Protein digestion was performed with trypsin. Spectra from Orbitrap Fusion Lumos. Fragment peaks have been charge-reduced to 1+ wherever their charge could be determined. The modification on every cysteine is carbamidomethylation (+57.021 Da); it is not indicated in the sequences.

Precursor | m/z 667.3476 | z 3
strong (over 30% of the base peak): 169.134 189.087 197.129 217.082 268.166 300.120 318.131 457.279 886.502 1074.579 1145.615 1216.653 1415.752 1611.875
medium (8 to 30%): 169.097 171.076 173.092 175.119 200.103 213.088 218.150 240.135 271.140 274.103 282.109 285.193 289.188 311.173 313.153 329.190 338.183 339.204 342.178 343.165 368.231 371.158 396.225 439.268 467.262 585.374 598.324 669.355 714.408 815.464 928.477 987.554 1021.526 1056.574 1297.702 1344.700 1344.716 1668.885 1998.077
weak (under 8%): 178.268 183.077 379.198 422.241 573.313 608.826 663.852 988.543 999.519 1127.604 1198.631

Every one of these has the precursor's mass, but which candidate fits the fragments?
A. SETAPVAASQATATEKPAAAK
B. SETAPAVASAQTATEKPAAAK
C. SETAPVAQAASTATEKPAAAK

SETAPVAQAASTATEKPAAAK, choice C.

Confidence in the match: near certain, 99%
Peaks accounted for: {"169.097": "int AP", "169.134": "int PV-CO", "173.092": "int TA", "189.087": "a2", "197.129": "int PV", "200.103": "int AQ", "217.082": "b2", "218.150": "y2", "240.135": "int PAA", "268.166": "int APV", "271.140": "int AQA", "289.188": "y3", "300.120": "b3-H2O", "311.173": "int PAAA", "318.131": "b3", "339.204": "int APVA", "342.178": "int AQAA", "368.231": "int KPAA", "371.158": "b4-H2O", "396.225": "int PVAQ", "457.279": "y5", "467.262": "int PVAQA", "573.313": "y12^2", "585.374": "y6", "608.826": "y13^2", "663.852": "y14-H2O^2", "815.464": "y8", "886.502": "y9", "987.554": "y10", "1056.574": "y11-H2O", "1074.579": "y11", "1127.604": "y12-H2O", "1145.615": "y12", "1216.653": "y13", "1344.716": "y14", "1415.752": "y15", "1611.875": "y17"}